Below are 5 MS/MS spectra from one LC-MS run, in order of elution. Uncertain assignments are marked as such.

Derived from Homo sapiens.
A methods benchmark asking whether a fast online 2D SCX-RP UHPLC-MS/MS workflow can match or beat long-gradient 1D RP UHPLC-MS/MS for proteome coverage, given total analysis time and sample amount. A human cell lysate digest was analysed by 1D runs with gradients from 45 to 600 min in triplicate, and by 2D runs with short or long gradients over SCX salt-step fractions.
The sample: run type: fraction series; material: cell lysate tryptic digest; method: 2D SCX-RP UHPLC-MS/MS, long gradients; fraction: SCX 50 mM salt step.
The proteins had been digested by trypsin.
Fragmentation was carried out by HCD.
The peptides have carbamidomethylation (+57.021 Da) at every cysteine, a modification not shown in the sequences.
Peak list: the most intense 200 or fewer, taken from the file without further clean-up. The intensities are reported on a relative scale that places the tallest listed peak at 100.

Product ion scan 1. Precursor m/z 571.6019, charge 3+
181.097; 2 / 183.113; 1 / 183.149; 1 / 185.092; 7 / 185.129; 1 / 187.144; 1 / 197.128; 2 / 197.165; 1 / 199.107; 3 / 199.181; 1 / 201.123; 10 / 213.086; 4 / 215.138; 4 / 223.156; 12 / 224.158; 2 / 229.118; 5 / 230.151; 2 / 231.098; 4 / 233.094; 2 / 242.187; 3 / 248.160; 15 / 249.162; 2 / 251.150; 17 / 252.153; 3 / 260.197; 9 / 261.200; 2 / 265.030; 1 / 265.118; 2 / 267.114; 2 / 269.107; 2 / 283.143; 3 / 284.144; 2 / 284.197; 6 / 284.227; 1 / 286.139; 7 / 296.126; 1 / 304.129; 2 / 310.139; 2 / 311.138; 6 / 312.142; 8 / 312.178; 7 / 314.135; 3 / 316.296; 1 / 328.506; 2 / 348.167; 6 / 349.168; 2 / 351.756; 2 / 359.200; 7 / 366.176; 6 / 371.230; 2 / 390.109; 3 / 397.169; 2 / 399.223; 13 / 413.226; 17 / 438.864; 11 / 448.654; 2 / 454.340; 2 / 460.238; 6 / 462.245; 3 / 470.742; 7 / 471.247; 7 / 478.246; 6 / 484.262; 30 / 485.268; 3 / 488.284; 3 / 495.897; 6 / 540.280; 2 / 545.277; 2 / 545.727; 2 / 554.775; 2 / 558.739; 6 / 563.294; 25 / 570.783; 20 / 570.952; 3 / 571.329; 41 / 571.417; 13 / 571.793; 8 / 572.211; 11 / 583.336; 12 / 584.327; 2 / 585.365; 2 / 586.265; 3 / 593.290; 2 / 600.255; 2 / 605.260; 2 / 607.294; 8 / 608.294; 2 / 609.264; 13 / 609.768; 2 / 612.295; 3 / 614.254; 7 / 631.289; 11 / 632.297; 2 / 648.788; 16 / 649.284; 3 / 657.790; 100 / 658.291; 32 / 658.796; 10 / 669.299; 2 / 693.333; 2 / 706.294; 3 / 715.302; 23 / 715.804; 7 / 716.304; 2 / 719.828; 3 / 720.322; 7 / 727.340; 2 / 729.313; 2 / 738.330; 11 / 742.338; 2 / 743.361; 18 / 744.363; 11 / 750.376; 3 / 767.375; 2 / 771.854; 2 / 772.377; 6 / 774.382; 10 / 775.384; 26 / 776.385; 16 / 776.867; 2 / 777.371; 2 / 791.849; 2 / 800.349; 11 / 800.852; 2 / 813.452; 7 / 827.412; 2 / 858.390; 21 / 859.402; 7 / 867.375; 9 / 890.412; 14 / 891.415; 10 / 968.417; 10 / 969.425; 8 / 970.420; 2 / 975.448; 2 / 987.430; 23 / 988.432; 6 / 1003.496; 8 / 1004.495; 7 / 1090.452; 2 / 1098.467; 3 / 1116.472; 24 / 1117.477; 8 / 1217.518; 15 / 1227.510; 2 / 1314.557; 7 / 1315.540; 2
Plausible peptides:
* LGLDPTQ[+0.9840]EDCVATHR, probability 0.99
PTMs: deamidation on Q7
Chemical formula: C70H113N21O27S
Protein match: Hexokinase-2 (HK2, P52789)
Position in protein: 359-373
Protein's organism: Homo sapiens
Measured neutral mass: 1711.784 Da
Fragment ions: [(181.097, "internal-PT-H2O"), (185.092, "internal-DP-CO"), (199.107, "internal-PT"), (201.123, "internal-LD-CO"), (213.086, "internal-DP"), (229.118, "internal-LD"), (231.098, "internal-TQ[+0.9840]"), (284.197, "b3"), (286.139, "internal-GLD"), (296.126, "internal-DPT-H2O"), (312.178, "y2"), (314.135, "internal-DPT"), (371.230, "a4"), (399.223, "b4"), (413.226, "y3"), (484.262, "y4"), (485.268, "y4 13C"), (558.739, "y9++"), (583.336, "y5"), (600.255, "y10-H2O++"), (609.264, "y10++"), (609.768, "y10++ 13C"), (648.788, "y11-H2O++"), (649.284, "y11-H2O++ 13C"), (657.790, "y11++"), (658.291, "y11++ 13C"), (658.796, "y11++ 13C2"), (706.294, "y12-H2O++"), (715.302, "y12++"), (715.804, "y12++ 13C"), (716.304, "y12++ 13C2"), (743.361, "y6"), (744.363, "y6 13C"), (791.849, "y14-NH3++"), (800.349, "y14++"), (800.852, "y14++ 13C"), (858.390, "y7"), (987.430, "y8"), (988.432, "y8 13C"), (1098.467, "y9-H2O"), (1116.472, "y9"), (1117.477, "y9 13C"), (1217.518, "y10")]

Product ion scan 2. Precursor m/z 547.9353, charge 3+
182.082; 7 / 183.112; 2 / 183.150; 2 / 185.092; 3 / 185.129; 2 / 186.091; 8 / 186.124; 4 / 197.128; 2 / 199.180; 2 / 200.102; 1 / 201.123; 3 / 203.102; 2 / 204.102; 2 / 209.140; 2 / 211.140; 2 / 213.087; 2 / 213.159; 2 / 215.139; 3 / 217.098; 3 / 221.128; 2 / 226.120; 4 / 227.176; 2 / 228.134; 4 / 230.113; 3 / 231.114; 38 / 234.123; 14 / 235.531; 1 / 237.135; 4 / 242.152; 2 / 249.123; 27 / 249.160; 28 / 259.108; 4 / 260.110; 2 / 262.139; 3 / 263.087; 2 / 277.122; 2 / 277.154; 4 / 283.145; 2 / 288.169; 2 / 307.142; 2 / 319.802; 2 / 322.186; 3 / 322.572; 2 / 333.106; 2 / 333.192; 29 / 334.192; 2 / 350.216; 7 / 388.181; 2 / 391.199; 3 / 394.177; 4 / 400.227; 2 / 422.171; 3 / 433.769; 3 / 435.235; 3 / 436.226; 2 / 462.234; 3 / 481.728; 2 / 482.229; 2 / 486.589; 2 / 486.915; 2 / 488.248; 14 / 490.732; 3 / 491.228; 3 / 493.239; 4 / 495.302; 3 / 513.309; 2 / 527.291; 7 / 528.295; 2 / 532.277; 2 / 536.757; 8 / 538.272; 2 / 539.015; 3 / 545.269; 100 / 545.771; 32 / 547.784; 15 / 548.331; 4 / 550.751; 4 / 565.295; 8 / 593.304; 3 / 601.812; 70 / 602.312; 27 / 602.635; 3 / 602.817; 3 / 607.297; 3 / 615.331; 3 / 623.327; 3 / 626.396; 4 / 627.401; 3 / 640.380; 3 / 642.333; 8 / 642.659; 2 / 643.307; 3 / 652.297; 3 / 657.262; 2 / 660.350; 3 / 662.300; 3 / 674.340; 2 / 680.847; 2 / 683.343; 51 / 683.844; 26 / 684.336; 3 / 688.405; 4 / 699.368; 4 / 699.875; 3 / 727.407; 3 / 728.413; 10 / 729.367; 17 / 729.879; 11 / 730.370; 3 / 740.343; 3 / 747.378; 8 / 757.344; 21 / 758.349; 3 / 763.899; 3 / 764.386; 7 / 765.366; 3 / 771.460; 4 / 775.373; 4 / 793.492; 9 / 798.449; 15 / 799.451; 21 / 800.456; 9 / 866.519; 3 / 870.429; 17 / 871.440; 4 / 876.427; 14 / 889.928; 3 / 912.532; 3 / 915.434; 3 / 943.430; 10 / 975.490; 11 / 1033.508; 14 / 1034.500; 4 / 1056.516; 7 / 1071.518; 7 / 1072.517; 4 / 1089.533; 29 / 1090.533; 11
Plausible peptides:
* Q[+0.9840]FYINVEREEWK, probability 0.98
PTMs: deamidation on Q1
Chemical formula: C76H108N18O23
Measured neutral mass: 1640.784 Da
Fragment ions: [(228.134, "internal-IN"), (249.123, "a2"), (249.160, "internal-YI-CO"), (259.108, "b2-H2O"), (260.110, "b2-H2O 13C"), (277.122, "b2"), (277.154, "internal-YI"), (333.192, "y2"), (334.192, "y2 13C"), (391.199, "internal-YIN"), (422.171, "b3-H2O"), (462.234, "y3"), (488.248, "y7++"), (536.757, "y8-NH3++"), (545.269, "y8++"), (545.771, "y8++ 13C"), (593.304, "y9-NH3++"), (601.812, "y9++"), (602.312, "y9++ 13C"), (602.817, "y9++ 13C2"), (674.340, "y10-H2O++"), (683.343, "y10++"), (683.844, "y10++ 13C"), (729.367, "y5-H2O"), (730.370, "y5-H2O 13C"), (747.378, "y5"), (876.427, "y6"), (975.490, "y7"), (1033.508, "b8-H2O"), (1071.518, "y8-H2O"), (1072.517, "y8-H2O 13C"), (1089.533, "y8"), (1090.533, "y8 13C")]

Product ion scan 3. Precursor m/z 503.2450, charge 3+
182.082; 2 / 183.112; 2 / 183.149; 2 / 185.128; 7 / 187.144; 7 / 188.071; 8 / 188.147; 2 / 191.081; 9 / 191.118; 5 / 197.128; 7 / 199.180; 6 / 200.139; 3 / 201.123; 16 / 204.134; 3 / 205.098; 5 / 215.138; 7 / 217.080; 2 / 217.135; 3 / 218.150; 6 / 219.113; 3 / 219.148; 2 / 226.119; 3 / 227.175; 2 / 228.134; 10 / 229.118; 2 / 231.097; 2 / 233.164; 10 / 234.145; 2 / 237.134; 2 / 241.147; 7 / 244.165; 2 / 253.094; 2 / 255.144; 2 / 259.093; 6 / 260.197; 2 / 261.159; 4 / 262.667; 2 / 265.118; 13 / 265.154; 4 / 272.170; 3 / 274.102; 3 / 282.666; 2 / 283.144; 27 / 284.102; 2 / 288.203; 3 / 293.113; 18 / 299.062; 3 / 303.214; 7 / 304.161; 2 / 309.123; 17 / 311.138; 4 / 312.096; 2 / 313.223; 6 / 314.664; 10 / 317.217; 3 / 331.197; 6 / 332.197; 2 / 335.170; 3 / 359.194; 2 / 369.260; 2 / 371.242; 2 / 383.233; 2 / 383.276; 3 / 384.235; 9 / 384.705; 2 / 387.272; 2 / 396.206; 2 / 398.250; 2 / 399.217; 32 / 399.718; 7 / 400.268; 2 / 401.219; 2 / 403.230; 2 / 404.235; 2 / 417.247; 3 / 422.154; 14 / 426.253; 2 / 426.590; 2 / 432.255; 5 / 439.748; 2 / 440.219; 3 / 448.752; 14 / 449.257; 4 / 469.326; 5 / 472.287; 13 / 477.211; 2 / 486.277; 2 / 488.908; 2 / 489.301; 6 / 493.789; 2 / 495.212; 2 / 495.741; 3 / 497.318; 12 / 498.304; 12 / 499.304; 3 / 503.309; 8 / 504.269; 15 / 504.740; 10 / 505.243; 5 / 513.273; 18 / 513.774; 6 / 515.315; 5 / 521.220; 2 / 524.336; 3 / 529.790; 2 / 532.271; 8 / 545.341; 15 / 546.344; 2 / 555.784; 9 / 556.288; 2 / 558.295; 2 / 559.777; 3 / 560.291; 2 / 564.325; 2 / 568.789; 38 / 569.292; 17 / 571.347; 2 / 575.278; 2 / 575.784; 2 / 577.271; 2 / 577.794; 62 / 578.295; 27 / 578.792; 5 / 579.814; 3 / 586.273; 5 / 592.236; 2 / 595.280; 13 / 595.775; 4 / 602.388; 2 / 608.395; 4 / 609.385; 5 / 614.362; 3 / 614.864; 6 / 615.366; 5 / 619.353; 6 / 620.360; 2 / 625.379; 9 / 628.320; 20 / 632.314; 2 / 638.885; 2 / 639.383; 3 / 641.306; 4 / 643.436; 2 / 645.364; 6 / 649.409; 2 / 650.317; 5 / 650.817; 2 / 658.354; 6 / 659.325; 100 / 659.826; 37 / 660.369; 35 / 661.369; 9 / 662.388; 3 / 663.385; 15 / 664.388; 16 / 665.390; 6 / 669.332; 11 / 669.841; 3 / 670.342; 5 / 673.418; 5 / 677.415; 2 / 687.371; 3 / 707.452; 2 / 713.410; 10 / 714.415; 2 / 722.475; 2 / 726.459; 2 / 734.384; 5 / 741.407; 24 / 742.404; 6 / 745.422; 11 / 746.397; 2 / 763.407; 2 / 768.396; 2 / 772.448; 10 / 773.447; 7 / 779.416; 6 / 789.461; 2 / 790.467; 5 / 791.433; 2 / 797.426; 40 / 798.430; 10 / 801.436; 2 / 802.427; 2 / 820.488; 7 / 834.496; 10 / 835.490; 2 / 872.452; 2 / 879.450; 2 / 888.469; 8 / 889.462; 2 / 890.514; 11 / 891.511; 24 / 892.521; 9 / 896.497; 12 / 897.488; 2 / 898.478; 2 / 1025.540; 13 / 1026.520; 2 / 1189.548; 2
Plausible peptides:
* [+43.0058]-FYEEVHDLERK, probability 0.99
PTMs: carbamylation on the N-terminus
Chemical formula: C67H98N18O22
Measured neutral mass: 1506.713 Da
Fragment ions: [(191.081, "b1"), (303.214, "y2"), (399.217, "y6++"), (399.718, "y6++ 13C"), (422.154, "internal-YEE"), (432.255, "y3"), (439.748, "y7-H2O++"), (448.752, "y7++"), (449.257, "y7++ 13C"), (513.273, "y8++"), (513.774, "y8++ 13C"), (545.341, "y4"), (546.344, "y4 13C"), (568.789, "y9-H2O++"), (569.292, "y9-H2O++ 13C"), (577.794, "y9++"), (578.295, "y9++ 13C"), (578.792, "y9++ 13C2"), (650.317, "y10-H2O++"), (650.817, "y10-H2O++ 13C"), (659.325, "y10++"), (659.826, "y10++ 13C"), (660.369, "y5"), (661.369, "y5 13C"), (779.416, "y6-H2O"), (797.426, "y6"), (798.430, "y6 13C"), (896.497, "y7"), (1025.540, "y8")]

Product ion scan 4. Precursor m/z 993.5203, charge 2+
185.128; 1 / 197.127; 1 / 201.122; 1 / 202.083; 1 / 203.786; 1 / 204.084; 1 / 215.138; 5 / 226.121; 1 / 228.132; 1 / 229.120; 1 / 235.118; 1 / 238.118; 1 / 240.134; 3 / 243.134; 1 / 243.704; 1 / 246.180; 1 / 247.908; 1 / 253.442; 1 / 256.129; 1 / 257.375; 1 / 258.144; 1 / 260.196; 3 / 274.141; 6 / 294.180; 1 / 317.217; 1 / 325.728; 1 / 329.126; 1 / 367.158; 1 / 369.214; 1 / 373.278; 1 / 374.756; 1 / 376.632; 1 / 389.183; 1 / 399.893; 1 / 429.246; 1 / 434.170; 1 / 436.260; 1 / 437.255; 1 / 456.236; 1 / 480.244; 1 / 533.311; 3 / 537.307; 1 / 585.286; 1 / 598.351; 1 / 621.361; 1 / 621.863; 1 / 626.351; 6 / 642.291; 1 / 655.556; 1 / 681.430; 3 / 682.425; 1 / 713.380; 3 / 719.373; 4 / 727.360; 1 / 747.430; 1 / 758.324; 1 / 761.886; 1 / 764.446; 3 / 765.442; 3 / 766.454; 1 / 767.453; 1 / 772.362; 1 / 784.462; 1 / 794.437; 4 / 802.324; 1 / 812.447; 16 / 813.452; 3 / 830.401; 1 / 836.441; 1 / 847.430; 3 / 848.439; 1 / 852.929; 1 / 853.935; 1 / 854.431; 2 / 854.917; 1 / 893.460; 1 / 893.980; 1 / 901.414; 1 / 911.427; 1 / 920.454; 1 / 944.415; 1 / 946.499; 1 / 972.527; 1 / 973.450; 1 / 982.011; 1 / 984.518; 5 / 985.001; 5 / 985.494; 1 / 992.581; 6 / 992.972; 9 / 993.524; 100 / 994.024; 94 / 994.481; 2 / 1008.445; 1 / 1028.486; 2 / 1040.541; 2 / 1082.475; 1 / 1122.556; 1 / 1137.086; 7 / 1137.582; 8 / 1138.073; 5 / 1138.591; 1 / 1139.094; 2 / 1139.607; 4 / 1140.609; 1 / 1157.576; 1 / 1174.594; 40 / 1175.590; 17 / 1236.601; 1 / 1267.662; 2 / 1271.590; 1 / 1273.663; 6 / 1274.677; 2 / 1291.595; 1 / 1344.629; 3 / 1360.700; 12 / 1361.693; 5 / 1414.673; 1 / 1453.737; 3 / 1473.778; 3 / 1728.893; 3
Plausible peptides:
* KEGPTLSVPMVQGECLLK, probability 0.99
PTMs: only the fixed ones
Chemical formula: C86H148N22O27S2
Protein match: Zinc phosphodiesterase ELAC protein 2 (ELAC2, Q9BQ52)
Position in protein: 407-424
Protein's organism: Homo sapiens
Measured neutral mass: 1985.026 Da
Fragment ions: [(197.127, "internal-VP"), (201.122, "internal-LS"), (215.138, "internal-TL"), (228.132, "internal-VQ"), (238.118, "internal-GPT-H2O"), (240.134, "b2-H2O"), (256.129, "internal-GPT"), (258.144, "b2"), (260.196, "y2"), (369.214, "internal-GPTL"), (373.278, "y3"), (533.311, "y4"), (598.351, "a6"), (626.351, "b6"), (642.291, "internal-PMVQGE"), (713.380, "b7"), (719.373, "y6"), (727.360, "b14++"), (794.437, "b8-H2O"), (812.447, "b8"), (813.452, "b8 13C"), (830.401, "y7-NH3"), (836.441, "y15++"), (847.430, "y7"), (848.439, "y7 13C"), (854.917, "b16-H2O++"), (946.499, "y8"), (984.518, "precursor-H2O++"), (985.001, "precursor-NH3++"), (985.494, "precursor-NH3++ 13C"), (993.524, "precursor++"), (994.024, "precursor++ 13C"), (1040.541, "b10"), (1139.607, "b11"), (1140.609, "b11 13C"), (1157.576, "y10-NH3"), (1174.594, "y10"), (1175.590, "y10 13C"), (1267.662, "b12"), (1273.663, "y11"), (1274.677, "y11 13C"), (1360.700, "y12"), (1361.693, "y12 13C"), (1453.737, "b14"), (1473.778, "y13"), (1728.893, "y16")]

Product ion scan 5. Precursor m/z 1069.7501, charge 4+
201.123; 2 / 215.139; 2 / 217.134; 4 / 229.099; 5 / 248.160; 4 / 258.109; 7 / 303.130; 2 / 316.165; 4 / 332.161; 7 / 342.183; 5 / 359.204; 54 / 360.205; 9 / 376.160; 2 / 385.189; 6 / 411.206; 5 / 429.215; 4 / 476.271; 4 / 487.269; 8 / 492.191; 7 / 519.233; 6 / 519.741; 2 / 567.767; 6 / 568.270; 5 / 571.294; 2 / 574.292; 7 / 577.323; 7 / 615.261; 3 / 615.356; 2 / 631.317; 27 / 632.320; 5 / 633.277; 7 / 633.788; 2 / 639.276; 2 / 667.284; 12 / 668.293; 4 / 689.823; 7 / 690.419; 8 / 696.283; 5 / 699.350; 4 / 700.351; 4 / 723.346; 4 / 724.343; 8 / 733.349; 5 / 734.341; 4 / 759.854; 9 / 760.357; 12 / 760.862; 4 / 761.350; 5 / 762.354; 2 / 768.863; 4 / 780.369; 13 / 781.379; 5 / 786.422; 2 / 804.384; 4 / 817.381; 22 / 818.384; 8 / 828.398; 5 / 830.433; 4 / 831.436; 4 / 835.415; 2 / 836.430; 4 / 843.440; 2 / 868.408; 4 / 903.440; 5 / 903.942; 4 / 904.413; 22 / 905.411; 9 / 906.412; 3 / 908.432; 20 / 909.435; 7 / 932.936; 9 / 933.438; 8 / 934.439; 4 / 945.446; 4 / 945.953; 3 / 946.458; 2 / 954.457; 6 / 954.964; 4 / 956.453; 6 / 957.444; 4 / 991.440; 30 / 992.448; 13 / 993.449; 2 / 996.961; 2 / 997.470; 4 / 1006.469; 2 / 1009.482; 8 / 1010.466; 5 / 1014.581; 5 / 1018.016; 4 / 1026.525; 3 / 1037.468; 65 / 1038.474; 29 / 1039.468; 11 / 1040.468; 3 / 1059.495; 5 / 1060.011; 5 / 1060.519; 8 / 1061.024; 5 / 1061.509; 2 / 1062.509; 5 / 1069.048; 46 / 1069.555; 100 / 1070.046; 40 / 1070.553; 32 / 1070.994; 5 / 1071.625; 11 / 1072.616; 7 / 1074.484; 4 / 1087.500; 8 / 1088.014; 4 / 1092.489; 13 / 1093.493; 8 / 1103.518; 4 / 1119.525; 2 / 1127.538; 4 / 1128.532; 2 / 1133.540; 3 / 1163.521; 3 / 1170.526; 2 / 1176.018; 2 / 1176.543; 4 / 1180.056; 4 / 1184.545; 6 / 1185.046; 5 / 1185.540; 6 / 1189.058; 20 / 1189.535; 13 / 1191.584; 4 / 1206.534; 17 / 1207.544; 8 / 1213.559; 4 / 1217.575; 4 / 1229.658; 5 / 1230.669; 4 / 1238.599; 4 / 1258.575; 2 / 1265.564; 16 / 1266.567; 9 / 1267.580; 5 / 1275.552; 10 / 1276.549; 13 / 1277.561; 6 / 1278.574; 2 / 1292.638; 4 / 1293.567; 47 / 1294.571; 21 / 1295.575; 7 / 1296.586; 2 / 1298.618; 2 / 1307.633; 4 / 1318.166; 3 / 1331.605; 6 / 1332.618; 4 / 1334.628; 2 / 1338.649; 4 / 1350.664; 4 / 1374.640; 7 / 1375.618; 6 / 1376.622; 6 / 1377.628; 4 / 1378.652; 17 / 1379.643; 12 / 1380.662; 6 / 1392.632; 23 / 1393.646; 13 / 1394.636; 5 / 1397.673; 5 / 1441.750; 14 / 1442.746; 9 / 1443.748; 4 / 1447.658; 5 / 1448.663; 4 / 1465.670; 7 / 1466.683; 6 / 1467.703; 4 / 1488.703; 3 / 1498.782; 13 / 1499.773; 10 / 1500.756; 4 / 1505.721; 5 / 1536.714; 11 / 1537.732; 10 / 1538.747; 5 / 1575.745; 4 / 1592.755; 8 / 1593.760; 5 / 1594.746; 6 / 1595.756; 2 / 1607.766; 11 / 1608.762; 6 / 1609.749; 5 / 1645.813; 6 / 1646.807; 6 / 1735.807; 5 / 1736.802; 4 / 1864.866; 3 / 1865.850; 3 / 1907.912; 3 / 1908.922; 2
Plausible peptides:
* RMYTDIQEPMLSAAQEQFGGNPFASLVSNTSSGEGSQPSR at M+1, probability 0.70
* RMYTDIQEPMLSAAQEQ[+0.9840]FGGNPFASLVSNTSSGEGSQPSR, probability 0.10
* RMYTDIQEPMLSAAQEQFGGN[+0.9840]PFASLVSNTSSGEGSQPSR, probability 0.10
Protein match: Ubiquilin-1 (UBQLN1, Q9UMX0)
Position in protein: 274-313
Protein's organism: Homo sapiens
Measured neutral mass: 4274.971 Da (M+1 peak)
Fragment ions, taking the likeliest candidate: [(201.123, "internal-LS"), (229.099, "internal-PM"), (258.109, "internal-QE"), (303.130, "internal-SNT"), (316.165, "y6++"), (342.183, "y3-NH3"), (359.204, "y3"), (360.205, "y3 13C"), (376.160, "internal-FGGN"), (429.215, "internal-PMLS"), (487.269, "y4"), (519.233, "b8++"), (567.767, "b9++"), (568.270, "b9++ 13C"), (571.294, "internal-PMLSAA"), (574.292, "y5"), (631.317, "y6"), (632.320, "y6 13C"), (633.277, "b10++"), (667.284, "b5"), (668.293, "b5 13C"), (689.823, "b11++"), (724.343, "b12-H2O++"), (733.349, "b12++"), (759.854, "b13-H2O++"), (760.357, "y7"), (768.863, "b13++"), (780.369, "b6"), (781.379, "b6 13C"), (804.384, "b14++"), (817.381, "y8"), (818.384, "y8 13C"), (868.408, "b15++"), (904.413, "y9"), (905.411, "y9 13C"), (906.412, "y9 13C2"), (908.432, "b7"), (909.435, "b7 13C"), (932.936, "b16++"), (933.438, "b16++ 13C"), (945.446, "y19-H2O++"), (945.953, "y19-H2O++ 13C"), (946.458, "y19-H2O++ 13C2"), (954.457, "y19++"), (954.964, "y19++ 13C"), (991.440, "y10"), (992.448, "y10 13C"), (993.449, "y10 13C2"), (996.961, "b17++"), (997.470, "b17++ 13C"), (1009.482, "a8"), (1037.468, "b8"), (1038.474, "b8 13C"), (1059.495, "y22-H2O++"), (1061.509, "b18-H2O++"), (1074.484, "y11-H2O"), (1092.489, "y11"), (1093.493, "y11 13C"), (1127.538, "b20++"), (1133.540, "y23-NH3++"), (1176.018, "b21-NH3++"), (1184.545, "b21++"), (1185.046, "b21++ 13C"), (1185.540, "b21++ 13C2"), (1206.534, "y12"), (1207.544, "y12 13C"), (1265.564, "b10"), (1266.567, "b10 13C"), (1267.580, "b10 13C2"), (1275.552, "y13-H2O"), (1276.549, "y13-NH3"), (1277.561, "y13-NH3 13C"), (1278.574, "y13-NH3 13C2"), (1293.567, "y13"), (1294.571, "y13 13C"), (1295.575, "y13 13C2"), (1296.586, "y13 13C3"), (1334.628, "y26++"), (1374.640, "y14-H2O"), (1375.618, "y14-NH3"), (1376.622, "b25-H2O++"), (1378.652, "b11"), (1392.632, "y14"), (1393.646, "y14 13C"), (1447.658, "b12-H2O"), (1448.663, "b12-H2O 13C"), (1465.670, "b12"), (1466.683, "b12 13C"), (1488.703, "y15-NH3"), (1505.721, "y15"), (1536.714, "b13"), (1575.745, "y16-NH3"), (1592.755, "y16"), (1593.760, "y16 13C"), (1607.766, "b14"), (1608.762, "b14 13C"), (1735.807, "b15"), (1736.802, "b15 13C"), (1864.866, "b16"), (1907.912, "y19"), (1908.922, "y19 13C")]